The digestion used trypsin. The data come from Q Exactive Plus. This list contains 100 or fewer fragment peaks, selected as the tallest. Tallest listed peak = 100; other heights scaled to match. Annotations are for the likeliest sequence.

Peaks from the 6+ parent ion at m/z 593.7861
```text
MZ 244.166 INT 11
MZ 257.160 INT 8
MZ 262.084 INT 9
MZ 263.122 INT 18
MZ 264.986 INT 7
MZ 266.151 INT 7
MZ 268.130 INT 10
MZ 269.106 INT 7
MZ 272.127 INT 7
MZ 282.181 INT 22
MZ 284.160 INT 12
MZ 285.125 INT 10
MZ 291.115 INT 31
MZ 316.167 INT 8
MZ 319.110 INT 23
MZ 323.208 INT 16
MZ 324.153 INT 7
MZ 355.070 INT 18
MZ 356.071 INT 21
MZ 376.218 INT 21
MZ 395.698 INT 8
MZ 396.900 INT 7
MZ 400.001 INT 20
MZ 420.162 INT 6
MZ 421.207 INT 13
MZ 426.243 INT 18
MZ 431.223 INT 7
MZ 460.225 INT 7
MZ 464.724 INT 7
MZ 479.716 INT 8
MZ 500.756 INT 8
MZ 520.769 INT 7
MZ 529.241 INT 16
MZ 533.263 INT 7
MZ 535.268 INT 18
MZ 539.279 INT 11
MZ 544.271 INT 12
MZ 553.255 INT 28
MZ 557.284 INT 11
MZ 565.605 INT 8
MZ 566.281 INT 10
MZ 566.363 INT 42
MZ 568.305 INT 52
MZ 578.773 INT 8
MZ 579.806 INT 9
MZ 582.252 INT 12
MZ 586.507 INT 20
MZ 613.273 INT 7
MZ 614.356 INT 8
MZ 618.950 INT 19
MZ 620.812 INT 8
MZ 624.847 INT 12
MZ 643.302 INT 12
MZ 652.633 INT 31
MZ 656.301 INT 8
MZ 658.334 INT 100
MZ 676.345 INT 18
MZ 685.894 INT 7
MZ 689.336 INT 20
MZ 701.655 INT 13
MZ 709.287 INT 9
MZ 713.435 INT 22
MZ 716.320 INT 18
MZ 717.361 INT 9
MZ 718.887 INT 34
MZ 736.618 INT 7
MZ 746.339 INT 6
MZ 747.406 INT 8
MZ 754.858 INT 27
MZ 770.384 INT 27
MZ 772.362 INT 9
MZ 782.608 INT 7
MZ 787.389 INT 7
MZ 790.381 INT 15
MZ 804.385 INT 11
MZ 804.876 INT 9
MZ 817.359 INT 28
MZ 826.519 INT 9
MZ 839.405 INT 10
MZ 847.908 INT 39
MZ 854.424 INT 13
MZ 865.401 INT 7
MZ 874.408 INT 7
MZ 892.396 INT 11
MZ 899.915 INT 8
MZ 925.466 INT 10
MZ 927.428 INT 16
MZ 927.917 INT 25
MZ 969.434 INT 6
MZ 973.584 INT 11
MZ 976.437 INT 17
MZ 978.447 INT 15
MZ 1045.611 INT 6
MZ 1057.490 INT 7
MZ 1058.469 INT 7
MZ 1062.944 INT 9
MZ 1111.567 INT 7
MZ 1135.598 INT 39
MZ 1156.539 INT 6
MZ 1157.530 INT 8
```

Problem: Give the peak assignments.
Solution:
* 376.218 = y3
* 539.279 = y4
* 676.345 = y5
* 790.381 = y6
* 395.698 = y6++
* 927.428 = y7
* 520.769 = y8++
* 1111.567 = y9
* 620.812 = y10++
* 689.336 = y11++
* 754.858 = y12++
* 804.385 = y13++
* 847.908 = y14++
* 565.605 = y14+++
* 927.917 = y15++
* 618.950 = y15+++
* 978.447 = y16++
* 652.633 = y16+++
* 701.655 = y17+++
* 257.160 = y2-H2O
* 658.334 = y5-H2O
* 772.362 = y6-H2O
* 746.339 = y12-NH3++
* 839.405 = y14-NH3++
* 969.434 = y16-H2O++
* 282.181 = b3-H2O
* 266.151 = int SVP-H2O
* 284.160 = int SVP

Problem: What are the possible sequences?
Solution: LSVPTSEWQRGDVFTC(+57.02)SVMHEALHNHYTQK (high, 99%)